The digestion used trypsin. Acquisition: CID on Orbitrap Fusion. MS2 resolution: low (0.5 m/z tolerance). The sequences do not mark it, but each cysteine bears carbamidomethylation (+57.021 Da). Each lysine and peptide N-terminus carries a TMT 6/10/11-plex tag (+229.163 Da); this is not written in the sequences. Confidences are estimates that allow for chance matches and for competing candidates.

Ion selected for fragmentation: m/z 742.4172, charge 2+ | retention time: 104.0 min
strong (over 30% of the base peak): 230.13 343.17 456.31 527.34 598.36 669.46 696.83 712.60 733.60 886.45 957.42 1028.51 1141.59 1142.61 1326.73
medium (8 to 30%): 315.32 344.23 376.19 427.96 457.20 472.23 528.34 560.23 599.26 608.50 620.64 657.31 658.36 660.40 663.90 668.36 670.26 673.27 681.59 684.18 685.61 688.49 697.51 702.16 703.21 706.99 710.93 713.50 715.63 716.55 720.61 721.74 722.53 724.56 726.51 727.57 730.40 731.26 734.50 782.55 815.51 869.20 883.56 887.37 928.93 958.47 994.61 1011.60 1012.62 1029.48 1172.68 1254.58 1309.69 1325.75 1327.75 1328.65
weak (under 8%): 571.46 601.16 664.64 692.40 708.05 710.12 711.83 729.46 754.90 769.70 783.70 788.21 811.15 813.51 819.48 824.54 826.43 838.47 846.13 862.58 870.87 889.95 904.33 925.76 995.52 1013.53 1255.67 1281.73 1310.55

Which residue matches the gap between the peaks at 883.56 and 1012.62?
Observed difference: 129.06. Matching residue: glutamate (E). Residue mass: 129.04.

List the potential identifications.
ILAAALTECHR
Probability: 99%

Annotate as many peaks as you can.
a1 at 315.32; b1 at 343.17; b2 at 456.31; b2 iso1 at 457.20; y3 at 472.23; b3 at 527.34; b3 iso1 at 528.34; y10^2 at 571.46; b4 at 598.36; b4 iso1 at 599.26; y4 at 601.16; b5 at 669.46; y5 at 702.16; y5 iso1 at 703.21; parent-H2O^2 at 733.60; b6 at 782.55; b6 iso1 at 783.70; y6 at 815.51; b7 at 883.56; y7 at 886.45; y7 iso1 at 887.37; y8 at 957.42; y8 iso1 at 958.47; b8-H2O at 994.61; b8-H2O iso1 at 995.52; b8 at 1012.62; b8 iso1 at 1013.53; y9 at 1028.51; y9 iso1 at 1029.48; y10 at 1141.59; y10 iso1 at 1142.61; b9 at 1172.68; a10 at 1281.73; b10 at 1309.69; b10 iso1 at 1310.55

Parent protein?
Ran GTPase-activating protein 1 (RANGAP1, P46060), residues 161 to 171.